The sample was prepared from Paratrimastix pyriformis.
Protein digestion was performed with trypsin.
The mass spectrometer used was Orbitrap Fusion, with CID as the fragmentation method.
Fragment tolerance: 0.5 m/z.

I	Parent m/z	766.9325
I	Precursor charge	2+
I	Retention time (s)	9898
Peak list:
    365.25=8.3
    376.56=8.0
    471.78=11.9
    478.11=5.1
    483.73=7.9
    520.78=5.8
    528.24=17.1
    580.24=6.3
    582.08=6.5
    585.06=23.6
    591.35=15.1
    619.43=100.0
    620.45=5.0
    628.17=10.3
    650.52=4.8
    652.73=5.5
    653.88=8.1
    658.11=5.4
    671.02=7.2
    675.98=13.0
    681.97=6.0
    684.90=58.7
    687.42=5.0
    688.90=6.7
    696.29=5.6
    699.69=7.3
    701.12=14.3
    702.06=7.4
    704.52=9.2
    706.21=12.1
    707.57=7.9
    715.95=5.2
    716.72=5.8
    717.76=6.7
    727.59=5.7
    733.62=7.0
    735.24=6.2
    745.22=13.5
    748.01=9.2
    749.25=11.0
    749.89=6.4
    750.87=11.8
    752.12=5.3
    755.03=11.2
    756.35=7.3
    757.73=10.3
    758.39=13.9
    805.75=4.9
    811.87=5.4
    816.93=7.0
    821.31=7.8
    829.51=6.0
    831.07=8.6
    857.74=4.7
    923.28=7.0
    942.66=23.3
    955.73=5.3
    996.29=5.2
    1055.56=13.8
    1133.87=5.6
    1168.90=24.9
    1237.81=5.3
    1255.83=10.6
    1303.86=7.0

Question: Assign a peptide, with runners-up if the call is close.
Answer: [TMT6plex]-LAADSAAILLSMQ
Estimated probability: 0.99

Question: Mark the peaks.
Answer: 365.25 [y3+], 591.35 [y5+], 704.52 [y6+], 942.66 [b8+], 1055.56 [b9+], 1168.90 [b10+], 1255.83 [b11+], 1237.81 [b11-H2O+]

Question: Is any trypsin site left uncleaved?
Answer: None present.

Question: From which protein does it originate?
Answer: Adaptor protein complex 1/2 (AP-1/2) (PAPYR_2423, A0ABQ8UQC8), residues 923 to 935.

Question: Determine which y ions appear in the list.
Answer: y3, y5 and y6.